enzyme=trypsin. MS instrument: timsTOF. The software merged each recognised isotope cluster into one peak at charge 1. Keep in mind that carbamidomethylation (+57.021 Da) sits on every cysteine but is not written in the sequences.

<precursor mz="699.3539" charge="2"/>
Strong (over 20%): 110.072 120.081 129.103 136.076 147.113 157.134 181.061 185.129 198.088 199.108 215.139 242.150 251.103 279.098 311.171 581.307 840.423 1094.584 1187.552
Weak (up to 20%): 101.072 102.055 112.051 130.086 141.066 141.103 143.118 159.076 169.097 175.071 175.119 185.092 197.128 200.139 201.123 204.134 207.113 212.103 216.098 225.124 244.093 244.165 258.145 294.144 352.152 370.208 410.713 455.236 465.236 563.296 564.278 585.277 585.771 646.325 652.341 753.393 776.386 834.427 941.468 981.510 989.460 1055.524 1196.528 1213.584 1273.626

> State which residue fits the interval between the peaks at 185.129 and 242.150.
The gap equals 57.021 and corresponds to glycine (G), which has a residue mass of 57.021.

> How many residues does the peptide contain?
14 residues.

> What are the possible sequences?
- ALGTNTSTAPNHTL, probability 99%

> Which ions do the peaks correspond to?
110.07	H immonium
157.13	a2
185.13	b2
215.14	y2-H2O
242.15	b3
370.21	y3
563.30	y5-H2O
564.28	y5-NH3
581.31	y5
652.34	y6
753.39	y7
840.42	y8
941.47	y9
1055.52	y10
1213.58	y12

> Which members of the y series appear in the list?
y3, y5, y6, y7, y8, y9, y10 and y12.

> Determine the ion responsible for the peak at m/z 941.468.
m/z 941.468 is identified as y9, representing the last 9 residues (TSTAPNHTL), charge 1+.